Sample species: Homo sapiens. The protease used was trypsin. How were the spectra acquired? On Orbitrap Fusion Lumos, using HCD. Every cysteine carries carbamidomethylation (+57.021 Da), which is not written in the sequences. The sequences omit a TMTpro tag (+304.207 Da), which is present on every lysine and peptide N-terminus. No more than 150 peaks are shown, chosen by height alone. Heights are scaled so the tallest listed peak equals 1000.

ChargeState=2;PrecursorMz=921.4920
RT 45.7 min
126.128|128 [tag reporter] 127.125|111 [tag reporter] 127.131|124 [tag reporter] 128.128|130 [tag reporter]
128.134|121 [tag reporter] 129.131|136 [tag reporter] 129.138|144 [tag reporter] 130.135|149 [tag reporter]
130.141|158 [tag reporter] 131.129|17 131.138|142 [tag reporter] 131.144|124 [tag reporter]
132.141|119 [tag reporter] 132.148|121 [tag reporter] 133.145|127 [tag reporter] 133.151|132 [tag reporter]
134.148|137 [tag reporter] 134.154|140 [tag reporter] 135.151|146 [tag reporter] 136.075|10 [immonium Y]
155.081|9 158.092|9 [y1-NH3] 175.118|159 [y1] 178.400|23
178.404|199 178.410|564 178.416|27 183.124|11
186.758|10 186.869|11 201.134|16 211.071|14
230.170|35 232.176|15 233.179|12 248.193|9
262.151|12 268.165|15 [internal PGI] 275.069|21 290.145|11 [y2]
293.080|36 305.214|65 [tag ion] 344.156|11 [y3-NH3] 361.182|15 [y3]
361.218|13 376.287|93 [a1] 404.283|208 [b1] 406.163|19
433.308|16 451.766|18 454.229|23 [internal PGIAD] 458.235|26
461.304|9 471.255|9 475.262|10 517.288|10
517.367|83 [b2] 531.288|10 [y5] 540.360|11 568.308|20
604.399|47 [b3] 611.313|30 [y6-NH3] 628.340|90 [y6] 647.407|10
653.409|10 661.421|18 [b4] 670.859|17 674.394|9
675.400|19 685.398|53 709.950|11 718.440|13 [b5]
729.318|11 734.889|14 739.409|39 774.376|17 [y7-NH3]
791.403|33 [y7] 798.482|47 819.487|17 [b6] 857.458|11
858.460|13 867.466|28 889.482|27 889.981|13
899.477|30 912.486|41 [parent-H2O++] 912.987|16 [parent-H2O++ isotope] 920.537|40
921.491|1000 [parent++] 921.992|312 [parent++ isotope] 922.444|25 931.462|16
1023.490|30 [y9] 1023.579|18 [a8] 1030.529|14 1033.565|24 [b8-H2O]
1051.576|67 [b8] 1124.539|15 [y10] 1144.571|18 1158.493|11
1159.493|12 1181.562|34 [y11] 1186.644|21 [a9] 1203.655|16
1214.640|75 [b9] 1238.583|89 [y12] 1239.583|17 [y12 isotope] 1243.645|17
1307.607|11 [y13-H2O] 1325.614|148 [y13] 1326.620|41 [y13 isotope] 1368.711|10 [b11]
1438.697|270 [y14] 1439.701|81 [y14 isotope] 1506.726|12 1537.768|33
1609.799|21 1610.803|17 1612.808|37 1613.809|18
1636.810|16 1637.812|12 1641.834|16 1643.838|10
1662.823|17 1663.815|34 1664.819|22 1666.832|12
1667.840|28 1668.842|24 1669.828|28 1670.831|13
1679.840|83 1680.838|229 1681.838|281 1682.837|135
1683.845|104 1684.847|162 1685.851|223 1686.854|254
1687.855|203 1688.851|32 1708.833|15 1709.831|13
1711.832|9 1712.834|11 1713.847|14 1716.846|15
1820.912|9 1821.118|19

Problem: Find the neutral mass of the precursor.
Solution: The calculation (m/z − 1.00728) × 2 returns 1840.969 Da.

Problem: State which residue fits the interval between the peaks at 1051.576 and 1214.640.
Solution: For a gap of 163.064, the match is tyrosine (Y), with residue mass 163.063.

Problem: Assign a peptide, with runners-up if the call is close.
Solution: VLSGGTTMYPGIADR
Reliability: 0.99

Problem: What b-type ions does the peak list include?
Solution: b1, b2, b3, b4, b5, b6, b8, b9 and b11.

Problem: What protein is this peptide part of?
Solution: Actin, cytoplasmic 2 (ACTG1, P63261), residues 298 to 312; number of other genes with the same peptide: 4.

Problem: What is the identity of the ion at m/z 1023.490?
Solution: m/z 1023.490: y9, the last 9 residues (TMYPGIADR), charge 1+.